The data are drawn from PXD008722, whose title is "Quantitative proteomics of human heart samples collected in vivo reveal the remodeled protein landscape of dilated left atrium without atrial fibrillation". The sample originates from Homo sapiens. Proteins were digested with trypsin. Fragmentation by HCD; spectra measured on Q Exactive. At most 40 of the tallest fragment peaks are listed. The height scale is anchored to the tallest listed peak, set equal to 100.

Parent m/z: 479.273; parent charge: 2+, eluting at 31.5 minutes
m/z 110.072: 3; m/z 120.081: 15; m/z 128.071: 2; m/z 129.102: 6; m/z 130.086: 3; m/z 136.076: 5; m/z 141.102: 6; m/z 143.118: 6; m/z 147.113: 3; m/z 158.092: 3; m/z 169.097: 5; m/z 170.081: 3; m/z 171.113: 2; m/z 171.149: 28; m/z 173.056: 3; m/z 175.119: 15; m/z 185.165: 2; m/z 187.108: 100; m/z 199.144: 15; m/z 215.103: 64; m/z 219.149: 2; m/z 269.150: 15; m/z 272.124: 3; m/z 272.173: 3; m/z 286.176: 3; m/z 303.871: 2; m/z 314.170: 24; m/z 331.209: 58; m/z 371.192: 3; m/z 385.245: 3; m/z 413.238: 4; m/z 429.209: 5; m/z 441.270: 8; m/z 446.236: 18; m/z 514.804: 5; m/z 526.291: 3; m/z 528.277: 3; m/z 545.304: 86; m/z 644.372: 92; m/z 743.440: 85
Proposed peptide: N[Deamidated]VVVVDGVR (prob. 98%)
PTMs: deamidation on N1 | Bonds covered: 6 of 8 | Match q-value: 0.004 | Residues whose order the peaks leave open: N1-V2, G7-V8
Labelled peaks:
y1-NH3	158.09
int. VV-CO	171.15
int. DG	173.06
y1	175.12
a2	187.11
int. VV	199.14
b2	215.10
int. VDG	272.12
a3	286.18
b3	314.17
y3	331.21
int. VVDG	371.19
a4	385.25
b4	413.24
y4-NH3	429.21
y4	446.24
y5-NH3	528.28
y5	545.30
y6	644.37
y7	743.44